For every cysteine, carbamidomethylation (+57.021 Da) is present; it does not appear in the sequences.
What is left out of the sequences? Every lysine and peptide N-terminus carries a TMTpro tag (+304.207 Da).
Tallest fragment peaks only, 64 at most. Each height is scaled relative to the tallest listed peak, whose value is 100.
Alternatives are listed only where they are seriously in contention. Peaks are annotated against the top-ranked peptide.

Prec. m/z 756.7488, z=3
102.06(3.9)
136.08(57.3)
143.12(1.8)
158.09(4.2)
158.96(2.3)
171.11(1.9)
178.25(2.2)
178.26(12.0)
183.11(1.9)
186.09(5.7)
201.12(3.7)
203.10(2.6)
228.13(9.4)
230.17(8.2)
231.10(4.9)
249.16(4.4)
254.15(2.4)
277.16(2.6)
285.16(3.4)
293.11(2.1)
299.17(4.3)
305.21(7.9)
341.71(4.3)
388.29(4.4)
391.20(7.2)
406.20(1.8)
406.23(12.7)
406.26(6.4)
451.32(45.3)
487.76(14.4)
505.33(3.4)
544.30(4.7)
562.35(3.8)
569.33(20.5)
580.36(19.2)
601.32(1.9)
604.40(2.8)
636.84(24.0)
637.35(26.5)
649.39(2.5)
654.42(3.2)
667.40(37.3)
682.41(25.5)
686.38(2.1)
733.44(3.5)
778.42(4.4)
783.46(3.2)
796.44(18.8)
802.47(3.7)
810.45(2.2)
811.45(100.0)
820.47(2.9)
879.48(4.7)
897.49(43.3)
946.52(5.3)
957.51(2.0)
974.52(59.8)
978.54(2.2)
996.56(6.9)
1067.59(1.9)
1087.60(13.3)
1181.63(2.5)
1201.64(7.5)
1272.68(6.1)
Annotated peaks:
451.32	y1 +K
580.36	y2 +E
667.40	y3 +S
796.44	y4 +E
897.49	y5 +T
996.56	y6 +V
1067.59	y7 +A
1181.63	y8 +N
406.26	b1 +T
569.33	b2 +Y
682.41	b3 +I
811.45	b4 +E
974.52	b5 +Y
1087.60	b6 +L
1201.64	b7 +N
1272.68	b8 +A
562.35	y2-H2O
649.39	y3-H2O
778.42	y4-H2O
879.48	y5-H2O
978.54	y6-H2O
654.42	a3
783.46	a4
946.52	a5
143.12	int(AV-CO)
158.09	int(NA-CO)
171.11	int(AV)
183.11	int(VT-H2O)
186.09	int(NA)
201.12	int(VT)
203.10	int(TE-CO)
228.13	int(LN)
231.10	int(TE)
249.16	int(YI-CO)
277.16	int(YI)
285.16	int(NAV)
293.11	int(EY)
299.17	int(LNA)
391.20	int(YLN)
406.20	int(YIE)
102.06	imm E
136.08	imm Y
305.21	tag ion
Candidates:
1. TYIEYLNAVTESEK: secure
Modifications: only the fixed ones
Calculated monoisotopic mass: 2267.2182 Da
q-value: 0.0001
Protein match: Agrin (Agrn, M0QWP1)
Location: 1862-1875
Species: Mus musculus
Order taken from the database: none

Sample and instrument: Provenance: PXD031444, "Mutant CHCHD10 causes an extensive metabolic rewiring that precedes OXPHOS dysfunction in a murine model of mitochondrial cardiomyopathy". The biological source of the sample is Mus musculus. The study asks how mutant CHCHD10 drives metabolic rewiring and the mitochondrial integrated stress response in the heart before bioenergetic failure. Heart tissue from CHCHD10 knock-in mutant mice and wild-type controls was profiled by proteomics. Recorded for this sample: material: heart. Protein cleavage by trypsin. Tandem mass spectra were obtained on Orbitrap Fusion Lumos by means of HCD fragmentation.